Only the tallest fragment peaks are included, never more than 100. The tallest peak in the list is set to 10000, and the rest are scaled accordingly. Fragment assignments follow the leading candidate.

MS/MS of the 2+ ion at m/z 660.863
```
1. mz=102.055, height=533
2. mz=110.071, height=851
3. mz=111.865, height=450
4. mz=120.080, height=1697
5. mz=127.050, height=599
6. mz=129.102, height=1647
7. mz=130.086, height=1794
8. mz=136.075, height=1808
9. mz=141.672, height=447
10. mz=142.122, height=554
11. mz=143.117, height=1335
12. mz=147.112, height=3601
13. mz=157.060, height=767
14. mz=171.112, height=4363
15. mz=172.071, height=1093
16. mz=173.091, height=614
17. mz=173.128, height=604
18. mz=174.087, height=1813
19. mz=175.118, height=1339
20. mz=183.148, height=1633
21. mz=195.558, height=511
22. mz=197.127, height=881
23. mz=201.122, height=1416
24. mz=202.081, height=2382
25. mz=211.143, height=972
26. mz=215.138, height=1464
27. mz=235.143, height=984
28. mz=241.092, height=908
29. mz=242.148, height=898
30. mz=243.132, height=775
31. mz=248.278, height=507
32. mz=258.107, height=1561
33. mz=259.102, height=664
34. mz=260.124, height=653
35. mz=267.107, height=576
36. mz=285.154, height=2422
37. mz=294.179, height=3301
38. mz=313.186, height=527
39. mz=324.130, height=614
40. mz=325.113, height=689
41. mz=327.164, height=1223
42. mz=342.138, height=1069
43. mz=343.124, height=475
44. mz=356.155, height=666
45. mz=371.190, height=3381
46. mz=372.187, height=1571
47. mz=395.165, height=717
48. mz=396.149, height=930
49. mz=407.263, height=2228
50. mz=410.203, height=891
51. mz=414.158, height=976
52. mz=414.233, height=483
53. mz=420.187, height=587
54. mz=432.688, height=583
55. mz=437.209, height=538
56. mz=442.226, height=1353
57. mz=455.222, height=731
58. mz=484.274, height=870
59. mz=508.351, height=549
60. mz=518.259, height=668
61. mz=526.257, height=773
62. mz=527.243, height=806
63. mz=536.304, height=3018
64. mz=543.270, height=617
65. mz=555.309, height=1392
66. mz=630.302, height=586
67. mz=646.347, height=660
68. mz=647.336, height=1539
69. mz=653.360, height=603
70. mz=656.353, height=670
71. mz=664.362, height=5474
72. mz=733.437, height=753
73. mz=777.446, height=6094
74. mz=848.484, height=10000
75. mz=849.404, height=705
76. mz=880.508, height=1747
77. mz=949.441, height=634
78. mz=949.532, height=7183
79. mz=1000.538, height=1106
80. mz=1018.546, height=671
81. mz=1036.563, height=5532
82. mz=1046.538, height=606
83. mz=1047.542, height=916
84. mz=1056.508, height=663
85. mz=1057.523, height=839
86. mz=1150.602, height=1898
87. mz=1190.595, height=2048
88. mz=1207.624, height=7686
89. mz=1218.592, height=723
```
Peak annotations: y1 (147.112) | y2 (294.179) | y3 (407.263) | y4 (536.304) | y5 (664.362) | y9 (1036.563) | y10 (1150.602) | b2 (171.112) | b3 (285.154) | y1-H2O (129.102) | y1-NH3 (130.086) | y5-H2O (646.347) | y5-NH3 (647.336) | y9-H2O (1018.546) | a2 (143.117) | STA internal (260.124) | QEL internal (371.190) | AQEL internal (442.226) | QELF internal (518.259) | imm(E) (102.055) | imm(F) (120.080)
Interpretation: GLNLSTAQELFK
Probability correct: 85%
Also possible: GLNSLTAQELFK [15%]
These differ by one swap of neighbours.
Calculated mass: 1319.7085 Da
Explained intensity: 35%
Bond coverage: 7 of 11
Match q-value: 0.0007
Measured neutral mass: 1319.711 Da
Order taken from the database: G1-L2, L4-A7

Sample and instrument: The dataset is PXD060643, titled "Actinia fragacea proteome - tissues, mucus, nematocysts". Biological source: Actinia fragacea. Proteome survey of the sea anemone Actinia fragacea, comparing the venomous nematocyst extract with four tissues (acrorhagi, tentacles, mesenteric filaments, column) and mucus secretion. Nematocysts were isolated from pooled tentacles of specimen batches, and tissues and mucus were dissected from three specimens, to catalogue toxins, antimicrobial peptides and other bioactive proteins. Experimental condition: extract: SDT buffer protein extract, trypsin digest. Enzyme used for proteolysis: trypsin. Note that the instrument was Q Exactive HF.